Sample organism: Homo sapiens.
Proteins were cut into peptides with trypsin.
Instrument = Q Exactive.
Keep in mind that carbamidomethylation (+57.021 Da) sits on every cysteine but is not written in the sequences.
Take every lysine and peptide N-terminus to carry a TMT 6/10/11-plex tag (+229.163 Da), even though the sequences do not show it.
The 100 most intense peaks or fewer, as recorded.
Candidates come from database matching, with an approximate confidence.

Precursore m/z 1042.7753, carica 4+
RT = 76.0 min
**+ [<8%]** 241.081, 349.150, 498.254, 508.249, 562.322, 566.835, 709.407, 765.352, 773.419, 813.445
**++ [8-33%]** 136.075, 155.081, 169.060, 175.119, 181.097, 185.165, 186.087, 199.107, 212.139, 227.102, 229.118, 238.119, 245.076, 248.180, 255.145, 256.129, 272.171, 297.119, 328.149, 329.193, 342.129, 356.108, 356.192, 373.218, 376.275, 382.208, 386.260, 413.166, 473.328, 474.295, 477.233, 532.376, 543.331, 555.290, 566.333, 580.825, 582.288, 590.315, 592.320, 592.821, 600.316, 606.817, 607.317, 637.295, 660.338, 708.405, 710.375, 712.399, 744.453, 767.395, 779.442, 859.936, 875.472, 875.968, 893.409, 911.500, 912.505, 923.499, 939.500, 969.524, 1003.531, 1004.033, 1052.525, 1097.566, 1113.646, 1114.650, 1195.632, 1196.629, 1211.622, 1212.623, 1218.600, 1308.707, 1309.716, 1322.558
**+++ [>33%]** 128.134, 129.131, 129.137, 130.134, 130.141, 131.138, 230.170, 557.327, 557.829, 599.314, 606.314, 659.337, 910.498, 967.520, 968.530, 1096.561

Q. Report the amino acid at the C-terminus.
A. It is arginine (R).

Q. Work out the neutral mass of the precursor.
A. The expression (m/z − 1.00728) × 4 evaluates to 4167.072 Da.

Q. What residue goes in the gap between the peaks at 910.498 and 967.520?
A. With a residue mass of 57.021, glycine (G) matches the gap of 57.022.

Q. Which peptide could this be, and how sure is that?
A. SCLS(+79.97)PKPPQGQEQQGQEDEVVLVEGPTLPETPR
Reliability: secure

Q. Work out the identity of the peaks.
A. 128.134 reporter ion | 129.131 reporter ion | 129.137 reporter ion | 130.134 reporter ion | 130.141 reporter ion | 131.138 reporter ion | 155.081 int GP | 175.119 y1 | 181.097 int PT-H2O | 186.087 int QG | 199.107 int PT | 227.102 int PE | 229.118 int EV | 230.170 intact tag | 238.119 int GPT-H2O | 245.076 int ED | 255.145 y2-NH3 | 256.129 int GPT | 272.171 y2 | 328.149 int PET | 356.192 y3-NH3 | 373.218 y3 | 477.233 b2 | 508.249 int PPQGQ | 557.327 b6-H3PO4++ | 557.829 b6-H3PO4++ 13C | 562.322 a3 | 582.288 y5-NH3 | 590.315 b3 | 599.314 y5 | 600.316 y5 13C | 606.314 b6++ | 606.817 b6++ 13C | 607.317 b6++ 13C2 | 637.295 int PPQGQE | 659.337 b4-H3PO4 | 660.338 b4-H3PO4 13C | 712.399 y6 | 767.395 b9++ | 813.445 y7 | 859.936 b11++ | 875.472 b12-H3PO4++ | 875.968 b12-H3PO4++ 13C | 910.498 y8 | 911.500 y8 13C | 912.505 y8 13C2 | 939.500 b13-H3PO4++ | 967.520 y9 | 968.530 y9 13C | 1003.531 b14-H3PO4++ | 1004.033 b14-H3PO4++ 13C | 1052.525 b14++ | 1096.561 y10 | 1097.566 y10 13C | 1113.646 b6-H3PO4 | 1114.650 b6-H3PO4 13C | 1195.632 y11 | 1196.629 y11 13C | 1211.622 b6 | 1212.623 b6 13C | 1308.707 y12 | 1309.716 y12 13C

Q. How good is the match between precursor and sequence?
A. From the calculated m/z, 1042.7723, an error of +2.9 ppm follows.

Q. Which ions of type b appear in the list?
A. b2, b3, b6, b9, b11 and b14.